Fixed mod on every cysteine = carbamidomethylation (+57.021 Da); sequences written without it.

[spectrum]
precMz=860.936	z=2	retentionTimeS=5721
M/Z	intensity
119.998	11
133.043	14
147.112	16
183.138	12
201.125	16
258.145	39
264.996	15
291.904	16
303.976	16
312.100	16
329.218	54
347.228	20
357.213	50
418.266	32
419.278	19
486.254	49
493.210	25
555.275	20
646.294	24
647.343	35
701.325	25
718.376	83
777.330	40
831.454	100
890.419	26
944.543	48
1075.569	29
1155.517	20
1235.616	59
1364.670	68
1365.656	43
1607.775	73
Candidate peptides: unidentified

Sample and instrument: The origin of the sample is Homo sapiens. Digestion of the proteins employed trypsin. Acquired on Q Exactive with HCD.